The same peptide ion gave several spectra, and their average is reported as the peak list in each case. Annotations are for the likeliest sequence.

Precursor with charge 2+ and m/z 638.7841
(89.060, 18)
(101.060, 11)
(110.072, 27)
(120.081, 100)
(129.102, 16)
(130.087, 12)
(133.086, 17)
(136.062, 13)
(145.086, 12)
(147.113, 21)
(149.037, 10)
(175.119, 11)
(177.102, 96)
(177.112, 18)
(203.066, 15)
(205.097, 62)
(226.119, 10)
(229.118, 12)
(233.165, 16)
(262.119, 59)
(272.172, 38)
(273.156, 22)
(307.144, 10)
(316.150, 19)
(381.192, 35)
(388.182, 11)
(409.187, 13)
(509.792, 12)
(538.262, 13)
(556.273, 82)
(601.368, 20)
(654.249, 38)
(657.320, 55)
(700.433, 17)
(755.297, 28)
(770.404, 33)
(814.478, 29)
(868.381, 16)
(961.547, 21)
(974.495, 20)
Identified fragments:
* 147.113 = y1 +K
* 654.249 = y6
* 755.297 = y7 +T
* 868.381 = y8 +I
* 205.097 = b2 +GF
* 262.119 = b3 +G
* 409.187 = b4 +F
* 129.102 = y1-H2O
* 130.087 = y1-NH3
* 273.156 = y3-H3PO4
* 388.182 = y4-H3PO4
* 556.273 = y6-H3PO4
* 657.320 = y7-H3PO4
* 770.404 = y8-H3PO4
* 974.495 = y10-H3PO4
* 177.102 = a2
* 381.192 = a4
* 120.081 = Imm-F
Ranked matches:
#1 GFGFITPADGS(ph)K - 0.99
PTMs: phosphorylation on S11 | Molecular formula: C55H82N13O20P | Share of listed intensity explained: 66% | Backbone bonds with an ion: 6 of 11 | Protein: Cold shock-like protein CspC (cspC, P0A9Y6) | Location: 16-27 | Species: Escherichia coli

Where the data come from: Sample from Escherichia coli. Tandem mass spectra were obtained by HCD.